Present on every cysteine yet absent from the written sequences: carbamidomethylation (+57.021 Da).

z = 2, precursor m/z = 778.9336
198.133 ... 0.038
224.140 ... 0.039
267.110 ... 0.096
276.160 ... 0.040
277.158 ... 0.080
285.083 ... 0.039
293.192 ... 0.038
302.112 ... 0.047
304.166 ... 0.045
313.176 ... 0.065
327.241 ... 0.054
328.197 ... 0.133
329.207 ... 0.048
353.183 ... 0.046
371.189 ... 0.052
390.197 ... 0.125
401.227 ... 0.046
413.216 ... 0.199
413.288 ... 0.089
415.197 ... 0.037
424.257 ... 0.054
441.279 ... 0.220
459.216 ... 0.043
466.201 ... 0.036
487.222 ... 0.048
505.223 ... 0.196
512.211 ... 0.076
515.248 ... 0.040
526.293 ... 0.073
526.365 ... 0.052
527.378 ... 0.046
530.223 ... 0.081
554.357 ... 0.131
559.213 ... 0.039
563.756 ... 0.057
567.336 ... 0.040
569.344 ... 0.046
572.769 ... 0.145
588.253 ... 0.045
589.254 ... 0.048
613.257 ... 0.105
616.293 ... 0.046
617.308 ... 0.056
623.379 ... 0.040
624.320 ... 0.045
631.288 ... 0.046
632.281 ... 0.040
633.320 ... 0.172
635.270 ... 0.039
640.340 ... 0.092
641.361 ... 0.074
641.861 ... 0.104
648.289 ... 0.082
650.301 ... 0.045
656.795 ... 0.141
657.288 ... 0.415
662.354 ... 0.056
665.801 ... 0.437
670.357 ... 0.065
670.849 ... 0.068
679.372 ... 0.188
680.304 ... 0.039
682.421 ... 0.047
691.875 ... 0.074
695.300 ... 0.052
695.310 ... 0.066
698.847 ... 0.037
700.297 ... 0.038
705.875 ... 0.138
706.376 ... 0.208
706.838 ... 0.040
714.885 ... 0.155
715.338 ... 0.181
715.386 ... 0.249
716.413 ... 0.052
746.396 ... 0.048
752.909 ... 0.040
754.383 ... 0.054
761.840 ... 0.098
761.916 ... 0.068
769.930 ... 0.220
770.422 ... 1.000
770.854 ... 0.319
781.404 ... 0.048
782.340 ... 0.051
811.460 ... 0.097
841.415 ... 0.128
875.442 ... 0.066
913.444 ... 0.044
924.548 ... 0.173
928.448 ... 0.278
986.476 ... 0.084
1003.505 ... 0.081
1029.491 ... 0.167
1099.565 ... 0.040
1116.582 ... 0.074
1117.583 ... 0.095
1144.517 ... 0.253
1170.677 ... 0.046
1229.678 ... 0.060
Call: KAQILQEIKDNEK
Estimated confidence: 99%
Modifications: none; Molecular formula: C67H117N19O23; Cleavages seen: 12 of 12; Precursor neutral mass: 1555.853 Da
Labelled peaks: 276.160 = y2, 328.197 = b3, 353.183 = internal-LQE-H2O, 371.189 = internal-LQE, 390.197 = y3, 413.288 = a4, 424.257 = b4-NH3, 441.279 = b4, 487.222 = y4-H2O, 505.223 = y4, 526.365 = a5, 554.357 = b5, 616.293 = y5-NH3, 633.320 = y5, 641.361 = b11^2, 641.861 = b11^2 13C, 670.357 = y11-H2O^2, 670.849 = y11-NH3^2, 679.372 = y11^2, 682.421 = b6, 705.875 = b12^2, 706.376 = y12-NH3^2, 714.885 = y12^2, 715.386 = y12^2 13C, 746.396 = y6, 769.930 = prec-H2O^2, 770.422 = prec-NH3^2, 811.460 = b7, 875.442 = y7, 924.548 = b8, 986.476 = y8-NH3, 1003.505 = y8, 1099.565 = y9-NH3, 1116.582 = y9, 1117.583 = y9 13C, 1229.678 = y10
Probably co-isolated: EVWDTSSNNLHEK [z=2] - 415.197 = b3, 526.293 = y4, 530.223 = b4, 640.340 = y5, 754.383 = y6, 841.415 = y7, 928.448 = y8, 1029.491 = y9, 1144.517 = y10

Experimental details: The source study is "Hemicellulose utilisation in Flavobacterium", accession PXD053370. Organism: Flavobacterium sp. F52. Sample details: strain: DSM2064 (UW101); material: whole cells; medium: minimal A medium with xyloglucan. Protease: trypsin. The spectra were recorded on Orbitrap Fusion.